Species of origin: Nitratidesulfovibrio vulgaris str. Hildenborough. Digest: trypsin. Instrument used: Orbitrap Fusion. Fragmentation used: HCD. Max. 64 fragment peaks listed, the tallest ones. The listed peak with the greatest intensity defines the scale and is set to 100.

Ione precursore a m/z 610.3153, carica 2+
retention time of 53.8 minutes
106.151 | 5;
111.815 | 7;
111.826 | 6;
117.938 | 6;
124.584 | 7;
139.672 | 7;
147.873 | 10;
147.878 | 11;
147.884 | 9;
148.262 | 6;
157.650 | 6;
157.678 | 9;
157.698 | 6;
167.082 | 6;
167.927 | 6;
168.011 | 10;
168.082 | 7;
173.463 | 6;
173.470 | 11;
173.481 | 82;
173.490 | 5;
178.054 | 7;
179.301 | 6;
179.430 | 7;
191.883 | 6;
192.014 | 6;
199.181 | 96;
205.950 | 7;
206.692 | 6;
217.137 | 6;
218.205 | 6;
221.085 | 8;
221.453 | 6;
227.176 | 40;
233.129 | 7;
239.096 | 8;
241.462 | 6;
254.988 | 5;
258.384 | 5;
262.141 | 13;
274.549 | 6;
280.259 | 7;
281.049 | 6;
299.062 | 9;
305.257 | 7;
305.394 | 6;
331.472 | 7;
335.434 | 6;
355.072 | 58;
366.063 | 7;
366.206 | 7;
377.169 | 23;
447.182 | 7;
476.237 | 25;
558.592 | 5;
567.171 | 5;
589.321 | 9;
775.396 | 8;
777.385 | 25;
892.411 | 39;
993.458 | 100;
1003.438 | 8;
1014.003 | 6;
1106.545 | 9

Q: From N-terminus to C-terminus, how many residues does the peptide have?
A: It contains 11 residues.

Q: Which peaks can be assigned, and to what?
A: {"993.46": "y9", "199.18": "a2", "227.18": "b2", "892.41": "y8", "476.24": "y4", "777.39": "y7", "377.17": "y3", "262.14": "y2", "1106.55": "y10", "589.32": "y5"}

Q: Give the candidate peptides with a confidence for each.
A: ILTN(+0.98)GMLVDDK, 0.99

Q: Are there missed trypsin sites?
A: Zero.

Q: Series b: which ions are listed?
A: b2.

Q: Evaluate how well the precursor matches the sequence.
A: Theory gives m/z 610.3156; the error is then -0.4 ppm.

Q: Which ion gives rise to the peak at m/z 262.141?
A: Identity of m/z 262.141: y2 - the last 2 residues (DK), charge 1+.